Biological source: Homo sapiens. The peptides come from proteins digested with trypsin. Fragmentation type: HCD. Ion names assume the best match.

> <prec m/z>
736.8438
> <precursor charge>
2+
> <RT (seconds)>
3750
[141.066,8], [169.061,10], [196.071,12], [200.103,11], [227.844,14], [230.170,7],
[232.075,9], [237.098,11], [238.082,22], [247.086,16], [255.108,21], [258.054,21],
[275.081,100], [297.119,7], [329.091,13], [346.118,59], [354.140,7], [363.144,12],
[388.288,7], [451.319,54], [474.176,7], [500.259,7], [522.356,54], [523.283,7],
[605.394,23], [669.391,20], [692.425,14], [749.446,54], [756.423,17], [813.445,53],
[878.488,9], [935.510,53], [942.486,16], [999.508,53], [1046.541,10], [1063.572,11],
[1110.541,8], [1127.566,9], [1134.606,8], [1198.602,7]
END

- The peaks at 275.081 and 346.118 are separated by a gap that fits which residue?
  The two peaks differ by 71.037; this matches alanine (A), residue mass 71.037.

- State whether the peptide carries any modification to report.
  Yes, the peptide carries carbamidomethylation on C2, oxidation on M9 and a TMTpro tag on K11.

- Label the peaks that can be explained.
  451.319 is y1, 522.356 is y2, 669.391 is y3, 756.423 is y4, 813.445 is y5, 942.486 is y6, 999.508 is y7, 500.259 is y7(2+), 1127.566 is y8, 1198.602 is y9, 275.081 is b2, 346.118 is b3, 474.176 is b4, 605.394 is y3-64, 692.425 is y4-64, 749.446 is y5-64, 878.488 is y6-64, 935.510 is y7-64, 1063.572 is y8-64, 1110.541 is y8-17, 1134.606 is y9-64, 258.054 is b2-17, 329.091 is b3-17, 247.086 is a2, 200.103 is int AQ, 232.075 is int C[+57.0215]A

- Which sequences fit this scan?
  NC[+57.0215]AQGEGSM[+15.9949]AK[+304.2071]
Match confidence: high, 99%